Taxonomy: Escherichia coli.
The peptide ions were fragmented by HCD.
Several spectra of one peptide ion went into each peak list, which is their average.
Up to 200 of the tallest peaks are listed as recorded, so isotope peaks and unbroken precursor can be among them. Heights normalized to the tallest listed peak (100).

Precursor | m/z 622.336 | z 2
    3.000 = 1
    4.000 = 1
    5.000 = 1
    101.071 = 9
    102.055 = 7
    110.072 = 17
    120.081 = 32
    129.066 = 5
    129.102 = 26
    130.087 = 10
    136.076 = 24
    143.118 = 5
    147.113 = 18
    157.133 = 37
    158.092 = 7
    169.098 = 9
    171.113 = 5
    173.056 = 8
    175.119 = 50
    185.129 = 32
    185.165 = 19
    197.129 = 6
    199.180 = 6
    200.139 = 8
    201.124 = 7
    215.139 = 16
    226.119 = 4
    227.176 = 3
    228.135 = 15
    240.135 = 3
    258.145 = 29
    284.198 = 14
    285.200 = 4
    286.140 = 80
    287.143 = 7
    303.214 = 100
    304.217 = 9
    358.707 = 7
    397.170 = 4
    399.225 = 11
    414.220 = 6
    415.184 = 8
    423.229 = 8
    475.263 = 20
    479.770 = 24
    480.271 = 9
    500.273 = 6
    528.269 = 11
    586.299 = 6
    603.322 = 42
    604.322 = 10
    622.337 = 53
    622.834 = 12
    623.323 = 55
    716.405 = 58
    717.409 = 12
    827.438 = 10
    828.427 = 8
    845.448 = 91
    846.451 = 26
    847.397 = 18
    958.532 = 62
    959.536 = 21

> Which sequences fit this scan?
1) DGIIEIQGDKR: 99%

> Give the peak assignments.
175.12 y1 +R, 303.21 y2 +K, 475.26 y4 +GD, 603.32 y5 +Q, 716.41 y6 +I, 358.71 y6^2, 845.45 y7 +E, 423.23 y7^2, 958.53 y8 +I, 479.77 y8^2, 173.06 b2 +DG, 286.14 b3 +I, 399.23 b4 +I, 528.27 b5 +E, 158.09 y1-NH3, 285.20 y2-H2O, 586.30 y5-NH3, 827.44 y7-H2O, 828.43 y7-NH3, 414.22 y7-H2O^2, 258.15 a3, 500.27 a5, 622.34 precursor^2, 143.12 int GI-CO, 171.11 int GI, 199.18 int II-CO, 227.18 int II, 284.20 int GII, 101.07 imm Q, 102.06 imm E, 287.14 b3 isotope, 304.22 y2 isotope, 480.27 y8^2 isotope, 604.32 y5 isotope, 622.83 precursor^2 isotope, 717.41 y6 isotope, 846.45 y7 isotope, 959.54 y8 isotope

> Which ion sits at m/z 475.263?
The peak at m/z 475.263 is assigned to y4, which represents the last 4 residues (GDKR), charge 1+.

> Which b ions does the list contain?
b2, b3, b4 and b5.

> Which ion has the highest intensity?
That's y2 at m/z 303.214, in other words the last 2 residues (KR), charge 1+.

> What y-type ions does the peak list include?
y1, y2, y4, y5, y6, y7 and y8.